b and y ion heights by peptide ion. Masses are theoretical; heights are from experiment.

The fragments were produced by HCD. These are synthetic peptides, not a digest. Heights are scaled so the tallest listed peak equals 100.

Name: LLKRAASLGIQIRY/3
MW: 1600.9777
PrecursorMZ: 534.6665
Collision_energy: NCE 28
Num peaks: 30
182.081 9 y1
227.175 19 b2
290.166 11 y4(2+)
327.227 8 b6(2+)
338.182 11 y2
346.708 14 y5(2+)
370.742 12 b7(2+)
375.219 5 y6(2+)
427.285 42 b8(2+)
431.761 7 y7(2+)
451.266 37 y3
455.795 32 b9(2+)
512.337 35 b10(2+)
576.367 17 b11(2+)
579.325 100 y4
582.409 1 b5
624.365 8 y11(2+)
632.909 2 b12(2+)
653.446 6 b6
688.412 79 y12(2+)
692.409 18 y5
710.959 2 b13(2+)
740.478 10 b7
744.954 30 y13(2+)
749.430 63 y6
853.562 10 b8
862.515 5 y7
910.583 20 b9
949.547 4 y8
1023.667 5 b10

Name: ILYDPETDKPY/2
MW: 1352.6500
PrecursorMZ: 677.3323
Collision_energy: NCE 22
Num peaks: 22
182.081 3 y1
227.175 74 b2
279.134 18 y2
390.239 9 b3
407.229 4 y3
425.203 23 y7(2+)
482.717 4 y8(2+)
505.266 32 b4
522.256 2 y4
564.248 18 y9(2+)
586.795 6 b10(2+)
620.790 10 y10(2+)
623.304 5 y5
731.361 3 b6
752.346 2 y6
832.409 2 b7
849.399 80 y7
947.436 6 b8
964.426 33 y8
1075.531 11 b9
1127.489 100 y9
1240.573 10 y10

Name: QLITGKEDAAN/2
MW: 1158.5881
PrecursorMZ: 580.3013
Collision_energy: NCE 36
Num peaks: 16
133.061 100 y1
204.098 22 y2
242.150 47 b2
275.135 2 y3
355.234 19 b3
390.162 1 y4
443.237 1 b8(2+)
514.275 2 b10(2+)
519.205 3 y5
647.299 10 y6
704.321 32 y7
805.369 51 y8
885.468 1 b8
918.453 31 y9
956.505 2 b9
1031.537 3 y10

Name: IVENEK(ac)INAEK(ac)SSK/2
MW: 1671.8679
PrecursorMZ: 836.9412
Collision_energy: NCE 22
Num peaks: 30
147.113 6 y1
213.160 29 b2
234.145 12 y2
321.177 33 y3
342.202 14 b3
456.245 9 b4
491.282 23 y4
527.282 3 b9(2+)
544.801 2 y9(2+)
585.288 20 b5
609.322 2 y10(2+)
620.325 22 y5
666.344 17 y11(2+)
691.362 19 y6
720.372 1 b12(2+)
730.865 55 y12(2+)
755.393 30 b6
780.399 11 y13(2+)
805.405 100 y7
868.477 31 b7
918.489 51 y8
982.520 5 b8
1053.557 7 b9
1088.595 29 y9
1182.600 5 b10
1217.637 11 y10
1331.680 15 y11
1352.706 6 b11
1439.738 2 b12
1460.723 12 y12

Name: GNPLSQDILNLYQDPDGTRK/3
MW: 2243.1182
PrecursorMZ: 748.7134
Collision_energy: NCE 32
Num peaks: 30
147.113 5 y1
172.072 21 b2
269.124 17 b3
337.185 32 y6(2+)
382.208 5 b4
394.698 4 y7(2+)
458.728 2 y8(2+)
461.283 29 y4
469.241 3 b5
540.259 11 y9(2+)
576.310 7 y5
596.801 3 y10(2+)
597.299 3 b6
653.823 9 y11(2+)
673.363 100 y6
710.365 10 y12(2+)
766.907 7 y13(2+)
788.390 26 y7
824.420 11 y14(2+)
825.410 5 b8
888.450 10 y15(2+)
916.448 35 y8
931.966 47 y16(2+)
988.508 10 y17(2+)
1037.034 12 y18(2+)
1079.512 33 y9
1192.596 9 y10
1306.639 19 y11
1419.723 12 y12
1532.807 2 y13

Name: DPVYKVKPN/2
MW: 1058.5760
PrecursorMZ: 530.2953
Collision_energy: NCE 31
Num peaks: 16
213.087 15 b2
230.114 23 y2
312.155 17 b3
358.208 7 y3
374.721 5 y6(2+)
424.255 8 y7(2+)
457.277 8 y4
464.269 10 b8(2+)
472.782 100 y8(2+)
475.219 5 b4
585.372 14 y5
603.314 2 b5
702.382 5 b6
748.435 32 y6
830.477 4 b7
847.504 7 y7

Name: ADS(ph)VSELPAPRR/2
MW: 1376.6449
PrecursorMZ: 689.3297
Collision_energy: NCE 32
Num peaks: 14
175.119 45 y1
187.071 2 b2
354.070 4 b3
355.227 41 y6(2+)
419.748 12 y7(2+)
428.273 23 y3
463.264 59 y8(2+)
499.310 10 y4
512.799 58 y9(2+)
596.363 100 y5
709.447 32 y6
838.489 9 y7
925.521 30 y8
1024.590 5 y9

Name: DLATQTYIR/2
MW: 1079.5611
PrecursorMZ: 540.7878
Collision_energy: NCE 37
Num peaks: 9
175.119 33 y1
229.118 81 b2
288.203 9 y2
300.155 12 b3
451.266 19 y3
552.314 49 y4
680.373 44 y5
781.420 79 y6
852.457 100 y7

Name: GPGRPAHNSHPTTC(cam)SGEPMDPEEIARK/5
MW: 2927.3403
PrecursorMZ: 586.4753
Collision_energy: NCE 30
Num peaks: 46
147.113 5 y1
155.081 2 b2
244.171 1 y4(2+)
303.214 1 y2
308.692 1 y5(2+)
337.180 6 b7(2+)
337.834 1 b10(3+)
368.204 2 b4
374.251 15 y3
394.202 2 b8(2+)
395.869 22 y10(3+)
403.867 6 b12(3+)
421.740 75 y7(2+)
437.550 4 b13(3+)
437.718 2 b9(2+)
479.254 15 y8(2+)
487.335 15 y4
490.893 5 b14(3+)
506.247 21 b10(2+)
519.904 5 b15(3+)
538.911 4 b16(3+)
540.245 2 y14(3+)
544.774 7 y9(2+)
554.773 2 b11(2+)
581.925 14 b17(3+)
593.300 100 y10(2+)
605.297 7 b12(2+)
614.276 5 b18(3+)
616.378 29 y5
655.821 12 b13(2+)
657.822 2 y11(2+)
673.353 2 b7
686.332 8 y12(2+)
729.848 7 y13(2+)
735.836 12 b14(2+)
745.420 14 y6
779.352 12 b15(2+)
807.863 41 b16(2+)
809.864 4 y14(2+)
842.473 69 y7
872.384 52 b17(2+)
874.428 6 b9
957.500 19 y8
1011.487 16 b10
1088.541 7 y9
1185.593 5 y10

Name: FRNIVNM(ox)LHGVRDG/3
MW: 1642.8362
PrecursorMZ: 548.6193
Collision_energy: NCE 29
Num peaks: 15
320.662 56 y6(2+)
372.711 17 b6(2+)
377.204 11 y7(2+)
446.236 33 y4
450.721 6 y8(2+)
503.257 100 y5
507.743 11 y9(2+)
571.300 17 b9(2+)
599.811 6 b10(2+)
630.372 17 b5
640.316 89 y6
744.415 28 b6
753.400 22 y7
891.451 17 b7
1004.535 17 b8

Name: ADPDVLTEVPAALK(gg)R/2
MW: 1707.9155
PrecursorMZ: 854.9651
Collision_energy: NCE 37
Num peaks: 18
175.119 13 y1
187.071 4 b2
284.124 1 b3
417.257 3 y2
498.219 17 b5
530.341 3 y3
601.378 4 y4
611.304 4 b6
672.415 3 y5
712.351 1 b7
769.468 100 y6
841.394 1 b8
868.536 35 y7
997.579 30 y8
1098.627 62 y9
1211.711 44 y10
1310.779 6 y11
1425.806 3 y12

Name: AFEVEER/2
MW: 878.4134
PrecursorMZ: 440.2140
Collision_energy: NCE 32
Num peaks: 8
175.119 29 y1
219.113 22 b2
304.162 30 y2
348.155 4 b3
433.204 22 y3
532.273 57 y4
661.315 100 y5
808.384 8 y6

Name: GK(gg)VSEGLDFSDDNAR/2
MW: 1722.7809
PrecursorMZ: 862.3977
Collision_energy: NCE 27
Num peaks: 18
175.119 7 y1
300.167 26 b2
360.199 9 y3
399.235 41 b3
475.226 8 y4
615.310 11 b5
672.331 6 b6
677.285 22 y6
785.415 13 b7
824.353 30 y7
833.887 9 y14(2+)
939.380 36 y8
1047.510 7 b9
1052.464 12 y9
1109.486 70 y10
1238.528 28 y11
1325.560 100 y12
1424.629 48 y13

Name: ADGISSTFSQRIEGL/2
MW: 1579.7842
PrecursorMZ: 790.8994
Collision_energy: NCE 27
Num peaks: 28
132.102 6 y1
187.071 8 b2
189.123 6 y2
244.093 51 b3
318.166 6 y3
357.177 20 b4
431.250 3 y4
444.209 11 b5
531.241 3 b6
575.778 7 b11(2+)
587.351 12 y5
612.815 2 y11(2+)
632.289 3 b7
696.841 6 b13(2+)
697.867 2 y13(2+)
715.410 12 y6
725.352 3 b14(2+)
779.357 2 b8
802.442 39 y7
949.510 39 y8
1050.558 27 y9
1137.590 36 y10
1150.549 8 b11
1224.622 100 y11
1263.633 11 b12
1337.706 1 y12
1392.675 2 b13
1394.727 3 y13